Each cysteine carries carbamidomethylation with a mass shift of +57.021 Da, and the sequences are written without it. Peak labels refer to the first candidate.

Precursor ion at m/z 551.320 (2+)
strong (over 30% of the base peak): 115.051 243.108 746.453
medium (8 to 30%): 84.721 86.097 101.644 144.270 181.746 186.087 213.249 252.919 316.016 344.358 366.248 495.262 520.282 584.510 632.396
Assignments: 520.28: y4+, 746.45: y6+ +IL, 115.05: b1+ +(+43.01)-A, 186.09: b2+ +A, 243.11: b3+ +G, 86.10: L/I immonium
Likeliest peptide: (+43.01)-AAGIILEMIK
How sure: strong, 85%
Other possibilities: nothing close
Mods: carbamylation on the N-terminus; Elemental formula: C49H88N12O14S; Theoretical neutral mass: 1100.6264 Da; Matched intensity: 53%; Stretches of unproven order: E7-K10

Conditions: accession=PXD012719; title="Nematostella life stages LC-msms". The sample derives from Nematostella vectensis. The digest was prepared with trypsin. Note that the instrument was Q Exactive. Fragment m/z values are singly charged equivalents where a charge could be assigned, and as recorded otherwise.